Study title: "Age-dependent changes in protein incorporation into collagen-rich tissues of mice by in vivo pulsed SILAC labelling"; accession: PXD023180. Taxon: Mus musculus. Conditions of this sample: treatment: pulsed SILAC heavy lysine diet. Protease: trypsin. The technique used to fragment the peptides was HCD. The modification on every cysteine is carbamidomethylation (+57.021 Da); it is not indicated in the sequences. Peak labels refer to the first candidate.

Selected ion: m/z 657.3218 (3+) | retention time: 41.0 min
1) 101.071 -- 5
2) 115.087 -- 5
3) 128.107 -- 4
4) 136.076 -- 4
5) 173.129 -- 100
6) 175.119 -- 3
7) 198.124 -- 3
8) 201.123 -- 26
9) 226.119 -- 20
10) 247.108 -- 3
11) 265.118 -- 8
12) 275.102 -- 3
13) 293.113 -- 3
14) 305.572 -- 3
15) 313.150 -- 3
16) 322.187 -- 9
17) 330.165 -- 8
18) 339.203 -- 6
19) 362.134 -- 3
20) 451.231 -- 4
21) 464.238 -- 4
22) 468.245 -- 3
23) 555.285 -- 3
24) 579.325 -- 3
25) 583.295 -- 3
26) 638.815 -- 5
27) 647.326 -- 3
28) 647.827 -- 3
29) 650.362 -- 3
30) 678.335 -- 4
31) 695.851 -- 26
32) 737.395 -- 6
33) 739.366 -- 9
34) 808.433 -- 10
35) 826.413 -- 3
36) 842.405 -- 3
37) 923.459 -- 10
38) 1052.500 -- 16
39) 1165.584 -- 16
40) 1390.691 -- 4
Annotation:
  101.071 imm(Q)
  136.076 imm(Y)
  173.129 a(2)
  175.119 y(1)
  201.123 b(2)
  226.119 y(3)²⁺
  265.118 EY-CO internal
  275.102 EY-H2O internal
  293.113 EY internal
  313.150 SPQ internal
  322.187 y(2)
  330.165 b(3)
  339.203 PQL internal
  451.231 y(3)
  468.245 PQLE internal
  579.325 y(4)
  583.295 y(10)²⁺
  638.815 y(11)-NH3²⁺
  647.326 y(11)²⁺
  647.827 y(11)²⁺ isotope
  650.362 y(5)
  695.851 y(12)²⁺
  737.395 y(6)
  739.366 y(13)²⁺
  808.433 y(7)
  923.459 y(8)
  1052.500 y(9)
  1165.584 y(10)
  1390.691 y(12)
Call: SIEYSPQLEDASAKEFR
Certainty: almost certain, 99%
Precursor error: +0.3 ppm; Bonds covered: 15 of 16; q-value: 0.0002; Taxon: Mus musculus; Measured neutral mass: 1968.944 Da; Stretches of unproven order: S1-I2